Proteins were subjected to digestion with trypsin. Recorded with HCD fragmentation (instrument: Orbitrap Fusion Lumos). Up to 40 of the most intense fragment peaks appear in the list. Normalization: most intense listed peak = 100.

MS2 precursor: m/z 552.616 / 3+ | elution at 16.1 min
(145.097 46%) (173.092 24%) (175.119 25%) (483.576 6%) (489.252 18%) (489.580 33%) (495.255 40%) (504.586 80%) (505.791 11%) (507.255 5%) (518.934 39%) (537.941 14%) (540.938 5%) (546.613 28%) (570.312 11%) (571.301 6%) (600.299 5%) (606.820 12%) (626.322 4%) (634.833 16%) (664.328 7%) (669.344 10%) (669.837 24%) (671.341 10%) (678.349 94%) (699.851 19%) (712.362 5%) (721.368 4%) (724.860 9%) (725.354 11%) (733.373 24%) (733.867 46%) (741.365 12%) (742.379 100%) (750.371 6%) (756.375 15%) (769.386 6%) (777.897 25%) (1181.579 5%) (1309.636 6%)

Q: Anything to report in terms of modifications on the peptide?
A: None to report.

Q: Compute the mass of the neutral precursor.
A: The calculation (m/z − 1.00728) × 3 returns 1654.826 Da.

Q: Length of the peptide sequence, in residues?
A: The peptide has 13 residues.

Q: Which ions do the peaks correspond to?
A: 175.119 (y1), 505.791 (y7 2+), 570.312 (y8 2+), 634.833 (y9 2+), 678.349 (y10 2+), 742.379 (y11 2+), 495.255 (y11 3+), 777.897 (y12 2+), 518.934 (y12 3+), 173.092 (b2), 741.365 (b12 2+), 626.322 (y9-NH3 2+), 669.344 (y10-H2O 2+), 669.837 (y10-NH3 2+), 733.373 (y11-H2O 2+), 733.867 (y11-NH3 2+), 769.386 (y12-NH3 2+), 145.097 (a2), 546.613 (precursor-H2O 3+)

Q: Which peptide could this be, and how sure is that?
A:
* TAQSEETRVWHRR | 0.99